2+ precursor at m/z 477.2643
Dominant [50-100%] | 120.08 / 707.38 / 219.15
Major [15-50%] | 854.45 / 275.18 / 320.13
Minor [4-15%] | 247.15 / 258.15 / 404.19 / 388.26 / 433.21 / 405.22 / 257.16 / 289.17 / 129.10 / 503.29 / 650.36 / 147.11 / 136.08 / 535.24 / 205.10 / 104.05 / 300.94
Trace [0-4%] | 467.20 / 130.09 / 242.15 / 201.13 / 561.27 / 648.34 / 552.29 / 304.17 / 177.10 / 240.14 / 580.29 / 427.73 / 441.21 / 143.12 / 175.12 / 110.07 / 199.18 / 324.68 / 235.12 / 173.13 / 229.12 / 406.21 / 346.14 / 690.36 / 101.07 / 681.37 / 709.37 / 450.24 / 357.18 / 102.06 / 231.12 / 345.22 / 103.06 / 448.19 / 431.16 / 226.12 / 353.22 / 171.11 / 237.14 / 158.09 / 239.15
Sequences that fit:
1. VFGFDIQK | high
Formula: C46H68N10O12
Intensity explained: 81%
Bonds covered: 7 of 7
Protein: Class I SAM-dependent methyltransferase (RAK27_15310, A0AAW9KD34)
Location: 47-54
Species: Carnobacterium maltaromaticum
Residues the ladder does not order: none
Peak labels: {"147.11": "y1", "275.18": "y2", "388.26": "y3", "503.29": "y4", "650.36": "y5", "707.38": "y6", "854.45": "y7", "427.73": "y7++", "247.15": "b2", "304.17": "b3", "129.10": "y1-H2O", "130.09": "y1-NH3", "257.16": "y2-H2O", "258.15": "y2-NH3", "690.36": "y6-NH3", "219.15": "a2", "177.10": "internal FG-CO", "201.13": "internal DI-CO", "205.10": "internal FG", "229.12": "internal DI", "242.15": "internal IQ", "320.13": "internal GFD", "357.18": "internal DIQ", "433.21": "internal GFDI", "467.20": "internal FGFD", "101.07": "Imm-Q", "120.08": "Imm-F"}

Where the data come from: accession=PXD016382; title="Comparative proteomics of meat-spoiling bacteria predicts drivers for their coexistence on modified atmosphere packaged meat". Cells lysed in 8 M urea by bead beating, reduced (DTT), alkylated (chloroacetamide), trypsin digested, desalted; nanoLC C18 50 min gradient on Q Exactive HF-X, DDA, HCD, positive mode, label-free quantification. Sample conditions: material: bacterial cells; medium: meat simulation medium; time: exponential growth phase. Protease: trypsin. How were the spectra acquired? On Q Exactive HF-X, using HCD.